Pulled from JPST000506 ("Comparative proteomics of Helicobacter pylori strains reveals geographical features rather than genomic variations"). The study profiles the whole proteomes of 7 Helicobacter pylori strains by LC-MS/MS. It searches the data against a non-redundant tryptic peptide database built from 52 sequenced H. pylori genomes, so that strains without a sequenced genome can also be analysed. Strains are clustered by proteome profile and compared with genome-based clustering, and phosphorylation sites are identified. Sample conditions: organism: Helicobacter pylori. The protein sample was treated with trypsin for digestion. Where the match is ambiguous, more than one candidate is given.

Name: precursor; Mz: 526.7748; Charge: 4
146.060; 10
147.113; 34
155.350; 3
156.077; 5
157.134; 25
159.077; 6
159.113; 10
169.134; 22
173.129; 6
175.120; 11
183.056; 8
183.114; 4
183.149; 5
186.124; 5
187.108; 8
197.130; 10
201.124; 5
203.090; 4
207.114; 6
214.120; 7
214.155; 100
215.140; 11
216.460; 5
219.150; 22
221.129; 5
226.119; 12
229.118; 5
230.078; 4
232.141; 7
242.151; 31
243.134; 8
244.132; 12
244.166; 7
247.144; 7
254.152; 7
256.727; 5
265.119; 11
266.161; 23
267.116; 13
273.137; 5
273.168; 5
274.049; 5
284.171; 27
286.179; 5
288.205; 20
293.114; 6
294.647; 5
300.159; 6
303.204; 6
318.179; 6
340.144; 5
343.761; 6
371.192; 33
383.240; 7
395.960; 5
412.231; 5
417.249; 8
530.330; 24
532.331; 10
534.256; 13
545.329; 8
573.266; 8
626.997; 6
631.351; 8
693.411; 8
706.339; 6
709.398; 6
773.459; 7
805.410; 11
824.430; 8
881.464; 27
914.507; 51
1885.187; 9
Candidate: [Carbamidomethyl]-AIEYAIDNDKPSVTFVHK
Confidence: 40%
Close rivals: anything else, 60%
Marked peaks:
  147.113 y1
  284.171 y2
  383.240 y3
  631.351 y5
  914.507 y8
  242.151 b2
  371.192 b3
  534.256 b4
  266.161 y2-H2O
  214.155 a2